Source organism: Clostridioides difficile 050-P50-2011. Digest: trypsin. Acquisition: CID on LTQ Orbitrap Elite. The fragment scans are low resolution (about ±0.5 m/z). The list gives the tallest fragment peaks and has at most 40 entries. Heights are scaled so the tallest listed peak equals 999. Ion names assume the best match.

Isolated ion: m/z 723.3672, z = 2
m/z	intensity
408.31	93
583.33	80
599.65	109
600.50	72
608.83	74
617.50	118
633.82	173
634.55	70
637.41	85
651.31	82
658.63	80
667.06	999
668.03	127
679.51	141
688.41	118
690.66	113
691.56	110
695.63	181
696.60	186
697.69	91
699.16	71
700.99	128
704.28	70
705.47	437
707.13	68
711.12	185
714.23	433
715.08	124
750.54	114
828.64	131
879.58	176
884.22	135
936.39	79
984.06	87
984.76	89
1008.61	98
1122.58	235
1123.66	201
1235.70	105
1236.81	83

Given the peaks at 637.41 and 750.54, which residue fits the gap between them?
Taking the difference yields 113.13, in agreement with leucine or isoleucine (L/I), residue mass 113.08.

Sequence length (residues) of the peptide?
Length: 12 residues.

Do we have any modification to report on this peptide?
The answer is no.

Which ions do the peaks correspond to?
| m/z | ion |
|---|---|
| 408.31 | y3 +FNK |
| 637.41 | y5 +ND |
| 750.54 | y6 +I |
| 879.58 | y7 +E |
| 1008.61 | y8 +E |
| 1122.58 | y9 +N |
| 1235.70 | y10 +I |
| 667.06 | y11++ +P |
| 696.60 | b6 |
| 679.51 | b6-NH3 |
| 714.23 | parent-H2O++ |
| 697.69 | b6 isotope |
| 1123.66 | y9 isotope |
| 1236.81 | y10 isotope |

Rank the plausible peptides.
IPINEEINDFNK
Confidence in the match: very strong